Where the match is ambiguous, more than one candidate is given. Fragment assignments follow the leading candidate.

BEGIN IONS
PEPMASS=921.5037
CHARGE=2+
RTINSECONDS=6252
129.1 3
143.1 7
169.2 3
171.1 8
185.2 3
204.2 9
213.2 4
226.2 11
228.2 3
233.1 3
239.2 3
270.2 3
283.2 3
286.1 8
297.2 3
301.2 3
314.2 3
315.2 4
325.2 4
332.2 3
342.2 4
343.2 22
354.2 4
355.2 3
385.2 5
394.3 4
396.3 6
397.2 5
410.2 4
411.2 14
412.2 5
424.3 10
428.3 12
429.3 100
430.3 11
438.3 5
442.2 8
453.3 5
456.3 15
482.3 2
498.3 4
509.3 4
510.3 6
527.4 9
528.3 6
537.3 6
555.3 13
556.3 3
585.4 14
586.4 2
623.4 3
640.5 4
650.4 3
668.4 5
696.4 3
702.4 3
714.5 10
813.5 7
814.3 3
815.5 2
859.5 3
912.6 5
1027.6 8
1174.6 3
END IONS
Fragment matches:
y2 +GK: 204.2
y3 +Q: 332.2
y4 +P: 429.3
y5 +V: 528.3
y6 +G: 585.4
y7 +E: 714.5
y8 +V: 813.5
y10 +DV: 1027.6
y11 +F: 1174.6
b2 +GL: 171.1
b3 +G: 228.2
b4 +D: 343.2
b5 +I: 456.3
b6 +V: 555.3
b7 +L: 668.4
b8 +F: 815.5
y1-H2O: 129.1
y3-H2O: 314.2
y4-H2O: 411.2
y5-H2O: 510.3
y7-H2O: 696.4
b4-H2O: 325.2
b5-H2O: 438.3
b6-H2O: 537.3
b7-H2O: 650.4
a2: 143.1
a5: 428.3
a6: 527.4
a7: 640.5
y4 13C: 430.3
b6 13C: 556.3
y6 13C: 586.4
y8 13C: 814.3
Putative peptide: GLGDIVLFDVVEGVPQGK
Confidence: very high, 99%
Formula: C84H136N20O26 | Order not shown by the fragments: G1-L2, D9-V10, G17-K18

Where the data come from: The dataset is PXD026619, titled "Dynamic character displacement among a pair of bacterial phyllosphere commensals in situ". Species listed for the study: Rhizobium sp. Leaf68 and Sphingomonas sp. Leaf257. The peptides result from digestion with trypsin. Measured on Orbitrap Fusion (HCD). The fragment scans are low resolution (about ±0.5 m/z).